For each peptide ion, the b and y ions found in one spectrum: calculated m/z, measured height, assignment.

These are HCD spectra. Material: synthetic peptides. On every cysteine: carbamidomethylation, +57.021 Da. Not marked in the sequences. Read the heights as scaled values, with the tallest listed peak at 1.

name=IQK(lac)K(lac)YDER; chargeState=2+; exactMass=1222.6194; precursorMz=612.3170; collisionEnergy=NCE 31
175.119 0.191 [y1]
242.150 0.317 [b2]
304.162 0.738 [y2]
391.688 0.022 [y5^2+]
403.226 0.001 [b5^2+]
419.188 0.172 [y3]
442.266 0.206 [b3]
491.746 0.135 [y6^2+]
555.775 0.075 [y7^2+]
582.252 0.358 [y4]
642.382 0.025 [b4]
782.368 0.541 [y5]
805.445 0.008 [b5]
920.472 0.004 [b6]
982.484 1.000 [y6]
1110.543 0.126 [y7]
//

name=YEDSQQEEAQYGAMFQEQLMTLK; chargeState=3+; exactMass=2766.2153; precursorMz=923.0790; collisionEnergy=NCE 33
147.113 0.713 [y1]
260.197 0.403 [y2]
293.113 0.543 [b2]
361.245 0.896 [y3]
408.140 0.432 [b3]
492.285 0.659 [y4]
495.172 0.087 [b4]
605.369 0.329 [y5]
623.231 0.210 [b5]
733.428 0.350 [y6]
751.289 0.291 [b6]
862.470 0.867 [y7]
880.332 0.333 [b7]
990.529 0.875 [y8]
1009.375 0.308 [b8]
1080.412 0.315 [b9]
1137.597 1.000 [y9]
1208.470 0.424 [b10]
1268.638 0.581 [y10]
1339.675 0.282 [y11]
1371.534 0.133 [b11]
1396.696 0.500 [y12]
1559.760 0.232 [y13]
//

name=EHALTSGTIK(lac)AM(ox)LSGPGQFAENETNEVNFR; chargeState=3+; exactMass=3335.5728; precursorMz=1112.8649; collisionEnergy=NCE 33
175.119 0.790 [y1]
267.109 0.466 [b2]
322.187 0.289 [y2]
338.146 0.540 [b3]
436.230 0.459 [y3]
451.230 0.276 [b4]
535.299 0.436 [y4]
552.278 0.238 [b5]
591.312 0.317 [b11^2+]
664.341 0.311 [y5]
778.384 0.602 [y6]
797.379 0.352 [b8]
879.432 0.701 [y7]
910.463 0.577 [b9]
1008.474 0.238 [y8]
1110.579 0.365 [b10]
1122.517 0.797 [y9]
1181.616 0.514 [b11]
1251.560 0.726 [y10]
1322.597 1.000 [y11]
1328.651 0.288 [b12]
1469.666 0.837 [y12]
1751.798 0.316 [y15]
//

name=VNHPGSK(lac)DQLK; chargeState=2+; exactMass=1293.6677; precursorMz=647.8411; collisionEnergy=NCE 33
147.113 0.077 [y1]
214.119 0.027 [b2]
260.197 0.046 [y2]
351.178 0.397 [b3]
388.255 0.048 [y3]
448.230 0.005 [b4]
454.217 0.019 [b8^2+]
472.756 0.174 [y8^2+]
503.282 0.038 [y4]
518.246 0.014 [b9^2+]
541.285 0.165 [y9^2+]
598.307 0.048 [y10^2+]
703.398 0.021 [y5]
790.430 0.035 [y6]
792.400 0.016 [b7]
847.452 0.132 [y7]
907.427 0.059 [b8]
944.505 1.000 [y8]
1035.485 0.058 [b9]
1081.564 0.034 [y9]
1148.569 0.024 [b10]
1195.607 0.008 [y10]
//

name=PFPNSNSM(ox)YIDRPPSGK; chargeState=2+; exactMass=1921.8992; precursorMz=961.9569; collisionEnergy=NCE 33
147.113 0.304 [y1]
485.272 0.662 [y5]
641.373 1.000 [y6]
756.400 0.428 [y7]
839.896 0.945 [y15^2+]
869.484 0.516 [y8]
1032.547 0.675 [y9]
//

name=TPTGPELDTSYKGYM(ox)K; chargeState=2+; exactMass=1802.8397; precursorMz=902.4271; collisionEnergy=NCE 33
147.113 0.432 [y1]
199.108 0.118 [b2]
300.155 0.091 [b3]
357.177 0.103 [b4]
454.230 1.000 [b5]
583.272 0.534 [b6]
//